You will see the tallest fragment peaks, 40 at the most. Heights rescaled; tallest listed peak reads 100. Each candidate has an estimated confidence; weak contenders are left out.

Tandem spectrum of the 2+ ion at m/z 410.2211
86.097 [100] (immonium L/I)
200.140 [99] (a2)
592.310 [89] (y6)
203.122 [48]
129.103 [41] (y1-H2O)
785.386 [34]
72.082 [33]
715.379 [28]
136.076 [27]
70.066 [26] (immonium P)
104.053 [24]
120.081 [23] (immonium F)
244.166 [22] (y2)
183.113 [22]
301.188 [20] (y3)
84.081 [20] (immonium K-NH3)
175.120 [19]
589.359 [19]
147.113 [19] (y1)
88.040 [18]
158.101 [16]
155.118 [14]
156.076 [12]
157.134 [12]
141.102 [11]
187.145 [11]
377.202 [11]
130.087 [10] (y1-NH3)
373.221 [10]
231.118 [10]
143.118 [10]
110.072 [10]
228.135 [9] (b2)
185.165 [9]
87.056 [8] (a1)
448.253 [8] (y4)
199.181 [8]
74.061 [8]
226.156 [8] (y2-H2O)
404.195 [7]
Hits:
1. NIGSFGPK (confidence 99%)
Theoretical neutral mass: 818.4287 Da
Mass error: -1.2 ppm
Explained intensity: 54%
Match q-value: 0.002
Protein: Biotin carboxylase (SMACR_09567, A0A8S8ZG96)
Protein positions: 1620-1627
Observed mass: 818.428 Da
Specificity: one end was not made by the enzyme

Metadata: The sample under study is from Sordaria macrospora. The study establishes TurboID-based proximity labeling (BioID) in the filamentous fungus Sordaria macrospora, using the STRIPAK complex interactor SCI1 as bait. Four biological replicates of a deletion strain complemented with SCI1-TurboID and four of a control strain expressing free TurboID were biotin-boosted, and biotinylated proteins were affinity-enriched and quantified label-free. Conditions of this sample: material: mycelium; medium: Sordaria Westergaard's medium with 50 nM biotin and 40 mg/L arginine; time: 4 days growth; treatment: biotin boost 10 µM, 30 min; extract: biotin affinity purification (Strep-Tactin). The digesting enzyme was trypsin. Instrument for these spectra: Q Exactive HF. Charge deconvolution was applied to those fragments whose charge was readable.